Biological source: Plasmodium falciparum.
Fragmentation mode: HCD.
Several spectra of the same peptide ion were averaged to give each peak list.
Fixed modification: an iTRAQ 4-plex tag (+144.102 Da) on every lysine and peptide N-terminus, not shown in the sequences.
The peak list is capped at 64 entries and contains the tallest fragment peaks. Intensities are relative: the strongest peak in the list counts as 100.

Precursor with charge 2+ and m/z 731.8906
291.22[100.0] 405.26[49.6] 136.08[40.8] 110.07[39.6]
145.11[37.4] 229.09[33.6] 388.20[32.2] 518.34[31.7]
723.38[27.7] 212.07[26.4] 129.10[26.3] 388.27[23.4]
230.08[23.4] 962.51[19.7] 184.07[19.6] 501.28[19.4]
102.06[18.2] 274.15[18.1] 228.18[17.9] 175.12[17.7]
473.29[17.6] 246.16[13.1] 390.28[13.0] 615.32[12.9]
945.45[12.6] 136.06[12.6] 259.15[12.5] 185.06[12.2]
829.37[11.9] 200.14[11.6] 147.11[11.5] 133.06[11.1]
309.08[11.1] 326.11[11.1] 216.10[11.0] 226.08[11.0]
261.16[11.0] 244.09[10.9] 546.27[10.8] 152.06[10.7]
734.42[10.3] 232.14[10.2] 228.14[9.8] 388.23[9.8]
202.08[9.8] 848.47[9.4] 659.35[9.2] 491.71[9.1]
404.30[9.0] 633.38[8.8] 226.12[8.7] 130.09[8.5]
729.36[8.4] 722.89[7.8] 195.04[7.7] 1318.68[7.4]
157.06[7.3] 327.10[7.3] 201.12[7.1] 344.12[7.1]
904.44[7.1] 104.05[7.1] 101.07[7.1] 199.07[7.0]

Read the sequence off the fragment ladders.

A precursor at m/z 731.8906 with charge 2+ means a neutral mass of 1461.767 Da.

y series (read from the C-terminus; start 19.018, water plus a proton):
y1 291.22: +272.20 = K(+144.10)
y2 405.26: +114.04 = N
y3 518.34: +113.08 = L/I
y4 633.38: +115.04 = D
y5 734.42: +101.04 = T
y6 848.47: +114.05 = N
y7 962.51: +114.04 = N
Intact peptide (MH+) less the final y ion: 500.26 = an unread stretch

b series, N-terminal end first, starting from the mass of a proton (1.007):
b1 274.15: +273.14 = E with the terminal +144.10
b2 388.20: +114.05 = N
b3 501.28: +113.08 = L/I
b4 615.32: +114.04 = N
b5 729.36: +114.04 = N
b7 945.45: +216.09 = a gap consistent with C + L/I, or D + T, or E + S
The gap from the last b ion to the whole peptide (MH+, less water) is 499.31, which corresponds to an unread stretch

The spectrum is assigned to ENINNTDINK, calculated mass 1461.767 Da. The mass differences alone cannot distinguish L from I.

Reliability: very high, 99%
Fragment ions: [(102.06, "Imm-E"), (145.11, "intact tag"), (246.16, "a1"), (274.15, "b1"), (291.22, "y1"), (388.20, "b2"), (388.23, "y2-NH3"), (405.26, "y2"), (473.29, "a3"), (501.28, "b3"), (518.34, "y3"), (615.32, "b4"), (633.38, "y4"), (722.89, "p-H2O²⁺"), (723.38, "p-NH3²⁺"), (729.36, "b5"), (734.42, "y5"), (848.47, "y6"), (945.45, "b7"), (962.51, "y7")]